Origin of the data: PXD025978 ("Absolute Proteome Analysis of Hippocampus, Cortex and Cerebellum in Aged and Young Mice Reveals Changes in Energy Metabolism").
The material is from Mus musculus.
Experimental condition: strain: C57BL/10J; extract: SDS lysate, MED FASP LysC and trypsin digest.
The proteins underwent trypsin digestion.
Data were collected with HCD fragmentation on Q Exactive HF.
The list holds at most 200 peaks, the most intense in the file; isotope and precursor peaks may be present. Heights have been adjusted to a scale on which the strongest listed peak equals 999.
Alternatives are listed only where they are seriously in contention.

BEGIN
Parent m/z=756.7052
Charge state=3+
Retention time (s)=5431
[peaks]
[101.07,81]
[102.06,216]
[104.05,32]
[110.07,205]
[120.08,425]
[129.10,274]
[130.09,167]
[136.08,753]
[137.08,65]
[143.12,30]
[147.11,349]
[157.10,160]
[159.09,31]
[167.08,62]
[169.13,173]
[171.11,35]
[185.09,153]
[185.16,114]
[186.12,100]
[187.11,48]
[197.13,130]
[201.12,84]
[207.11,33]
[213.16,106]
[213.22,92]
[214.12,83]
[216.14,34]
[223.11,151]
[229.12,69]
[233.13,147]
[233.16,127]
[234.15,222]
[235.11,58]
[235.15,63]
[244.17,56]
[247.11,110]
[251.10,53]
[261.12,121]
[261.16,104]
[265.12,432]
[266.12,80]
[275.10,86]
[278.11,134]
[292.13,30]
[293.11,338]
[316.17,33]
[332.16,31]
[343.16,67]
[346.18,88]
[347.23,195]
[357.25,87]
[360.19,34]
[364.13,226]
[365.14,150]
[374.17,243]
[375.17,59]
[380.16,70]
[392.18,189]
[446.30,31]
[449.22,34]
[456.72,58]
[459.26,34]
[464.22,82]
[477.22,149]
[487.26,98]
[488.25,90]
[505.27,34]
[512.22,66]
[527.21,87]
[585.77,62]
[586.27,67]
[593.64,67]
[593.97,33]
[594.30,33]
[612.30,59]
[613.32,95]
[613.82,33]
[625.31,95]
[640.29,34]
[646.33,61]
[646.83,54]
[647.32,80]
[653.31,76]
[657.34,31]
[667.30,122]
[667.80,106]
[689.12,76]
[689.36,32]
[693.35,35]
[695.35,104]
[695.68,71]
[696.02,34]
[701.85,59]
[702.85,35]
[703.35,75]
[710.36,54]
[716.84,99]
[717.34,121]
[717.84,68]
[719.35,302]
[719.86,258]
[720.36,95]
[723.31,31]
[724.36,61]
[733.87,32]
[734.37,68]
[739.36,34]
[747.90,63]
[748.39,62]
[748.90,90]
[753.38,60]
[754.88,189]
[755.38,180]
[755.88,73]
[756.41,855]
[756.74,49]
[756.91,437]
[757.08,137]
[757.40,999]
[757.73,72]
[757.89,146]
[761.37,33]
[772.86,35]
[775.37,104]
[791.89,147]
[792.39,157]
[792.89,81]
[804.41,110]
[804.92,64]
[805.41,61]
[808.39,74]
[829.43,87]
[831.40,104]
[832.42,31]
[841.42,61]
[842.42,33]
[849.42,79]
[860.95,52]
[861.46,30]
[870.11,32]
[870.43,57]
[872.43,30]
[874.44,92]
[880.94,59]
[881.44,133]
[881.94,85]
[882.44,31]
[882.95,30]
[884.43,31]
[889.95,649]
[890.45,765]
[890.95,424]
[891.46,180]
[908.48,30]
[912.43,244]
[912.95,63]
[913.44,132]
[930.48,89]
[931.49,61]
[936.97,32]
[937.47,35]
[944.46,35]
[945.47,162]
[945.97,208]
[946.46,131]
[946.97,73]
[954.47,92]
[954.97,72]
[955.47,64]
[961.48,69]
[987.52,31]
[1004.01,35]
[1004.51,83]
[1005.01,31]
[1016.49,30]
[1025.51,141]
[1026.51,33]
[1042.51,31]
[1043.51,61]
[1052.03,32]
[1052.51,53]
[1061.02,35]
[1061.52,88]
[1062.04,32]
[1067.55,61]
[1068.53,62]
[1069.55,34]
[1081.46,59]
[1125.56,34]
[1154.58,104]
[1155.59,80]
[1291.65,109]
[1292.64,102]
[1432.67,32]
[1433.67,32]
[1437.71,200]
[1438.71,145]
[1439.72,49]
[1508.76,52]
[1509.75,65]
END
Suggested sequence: PSPYCIVAPDTVIHCEGEPIK
Probability correct: 0.98
Mass error: -1.3 ppm
Explained intensity: 28%
Bond coverage: 12 of 20
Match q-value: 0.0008
Protein: Transitional endoplasmic reticulum ATPase (Vcp, Q01853)
Location: 170-190
Organism: Mus musculus
Measured neutral mass: 2267.094 Da
Identified fragments: immonium E at 102.06; immonium H at 110.07; y1-H2O at 129.10; y1-NH3 at 130.09; immonium Y at 136.08; immonium Y iso1 at 137.08; y1 at 147.11; a2 at 157.10; b2-H2O at 167.08; b2 at 185.09; internal CIV at 316.17; y3 at 357.25; internal PYC at 364.13; internal YCI at 380.16; y8(2+) at 456.72; internal PYCI at 477.22; y11(2+) at 613.32; y11(2+) iso1 at 613.82; internal PYCIVA at 647.32; y19(3+) at 695.35; y19(3+) iso1 at 695.68; y19(3+) iso2 at 696.02; y13-H2O(2+) at 710.36; y13(2+) at 719.35; y13(2+) iso1 at 719.86; y13(2+) iso2 at 720.36; y20(3+) at 724.36; y14(2+) at 754.88; y14(2+) iso1 at 755.38; y14(2+) iso2 at 755.88; y7 at 775.37; y15(2+) at 804.41; y15(2+) iso1 at 804.92; b8 at 831.40; y16(2+) at 860.95; y16(2+) iso1 at 861.46; y8 at 912.43; y8 iso1 at 913.44; y9 at 1025.51; y9 iso1 at 1026.51; y19(2+) at 1042.51; b20-H2O(2+) at 1052.51; y13 at 1437.71; y13 iso1 at 1438.71; y14 at 1508.76; y14 iso1 at 1509.75